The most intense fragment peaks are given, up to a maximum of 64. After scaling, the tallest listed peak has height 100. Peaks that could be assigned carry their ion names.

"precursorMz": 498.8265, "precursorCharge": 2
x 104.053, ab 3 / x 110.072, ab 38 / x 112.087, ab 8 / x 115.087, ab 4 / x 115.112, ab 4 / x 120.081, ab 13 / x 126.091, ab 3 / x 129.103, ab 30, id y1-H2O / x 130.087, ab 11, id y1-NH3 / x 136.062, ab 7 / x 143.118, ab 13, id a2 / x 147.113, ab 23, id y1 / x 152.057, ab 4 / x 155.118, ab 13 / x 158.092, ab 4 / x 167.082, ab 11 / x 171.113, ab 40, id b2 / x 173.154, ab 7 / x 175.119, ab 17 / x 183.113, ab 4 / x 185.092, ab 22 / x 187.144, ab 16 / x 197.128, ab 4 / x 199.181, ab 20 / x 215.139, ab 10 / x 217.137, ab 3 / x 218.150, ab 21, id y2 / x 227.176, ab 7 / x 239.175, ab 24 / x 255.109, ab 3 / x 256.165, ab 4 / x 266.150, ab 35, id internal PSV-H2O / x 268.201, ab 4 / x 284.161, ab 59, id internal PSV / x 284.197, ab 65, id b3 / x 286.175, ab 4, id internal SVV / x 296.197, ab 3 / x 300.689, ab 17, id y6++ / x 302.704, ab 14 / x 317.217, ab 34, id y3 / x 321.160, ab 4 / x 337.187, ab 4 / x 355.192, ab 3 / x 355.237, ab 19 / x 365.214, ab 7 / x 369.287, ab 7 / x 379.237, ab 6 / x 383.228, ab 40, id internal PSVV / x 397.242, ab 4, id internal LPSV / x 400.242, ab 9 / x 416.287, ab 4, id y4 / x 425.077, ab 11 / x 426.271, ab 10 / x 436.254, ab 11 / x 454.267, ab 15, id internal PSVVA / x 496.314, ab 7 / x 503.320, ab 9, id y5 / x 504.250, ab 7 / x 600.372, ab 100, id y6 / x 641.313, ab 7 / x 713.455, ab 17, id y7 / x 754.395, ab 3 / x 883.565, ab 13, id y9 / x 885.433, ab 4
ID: LGLLPSVVAK
Est. probability: 0.99
Matched intensity: 59% | Bonds covered: 9 of 9 | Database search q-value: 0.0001 | Protein: ATP synthase subunit 5, mitochondrial (atp-5, Q9P602) | Location: 123-132 | Taxon: Neurospora crassa | Order not shown by the fragments: none

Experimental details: The sample derives from Neurospora crassa. Conditions of this sample: strain: FGSC 2489; genotype: wild type; medium: Vogel's salts, pre-grown on 2% sucrose; treatment: D-glucose; dose: 2 mM; time: 2 minute; extract: IMAC phosphopeptide enrichment. The proteins were cleaved with trypsin. Instrument used: Q Exactive.